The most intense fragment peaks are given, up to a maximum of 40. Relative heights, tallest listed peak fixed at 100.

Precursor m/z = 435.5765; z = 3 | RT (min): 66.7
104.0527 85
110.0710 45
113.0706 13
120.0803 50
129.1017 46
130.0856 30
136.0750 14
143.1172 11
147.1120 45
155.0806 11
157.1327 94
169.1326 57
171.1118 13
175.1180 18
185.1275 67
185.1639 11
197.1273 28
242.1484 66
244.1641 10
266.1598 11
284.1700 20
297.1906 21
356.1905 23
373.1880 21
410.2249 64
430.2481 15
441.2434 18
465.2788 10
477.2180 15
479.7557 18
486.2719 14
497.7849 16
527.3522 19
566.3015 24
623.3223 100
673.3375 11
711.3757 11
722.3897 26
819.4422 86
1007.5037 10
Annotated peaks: 147.1120 y1; 284.1700 y2; 566.3015 y5; 623.3223 y6; 722.3897 y7; 819.4422 y8; 410.2249 y8++; 1007.5037 y10; 185.1275 b2; 486.2719 b5; 129.1017 y1-H2O; 130.0856 y1-NH3; 266.1598 y2-H2O; 157.1327 a2; 143.1172 internal LG-CO; 155.0806 internal GP; 169.1326 internal PV-CO; 171.1118 internal LG; 197.1273 internal PV; 242.1484 internal ALG; 373.1880 internal ALGM; 104.0527 imm M; 110.0710 imm H
Possible sequences:
  IALGMPVGPNAHK (confidence 99%)
PTMs: none
Molecular formula: C58H97N17O15S
Theoretical neutral mass: 1303.7071 Da
Mass error: +0.5 ppm
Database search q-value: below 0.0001
Protein: Splicing factor 3b, subunit 2 (SF3B2, A0A671VAC5)
Position in protein: 601-613
Organism: Sparus aurata
Precursor neutral mass: 1303.708 Da
Stretches of unproven order: I1-A2, G4-M5, P9-A11

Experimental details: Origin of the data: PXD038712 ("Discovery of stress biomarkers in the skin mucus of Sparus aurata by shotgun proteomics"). Organism(s): Sparus aurata. Recorded for this sample: material: skin mucus; treatment: hypoxia. enzyme=trypsin. Instrument | Q Exactive.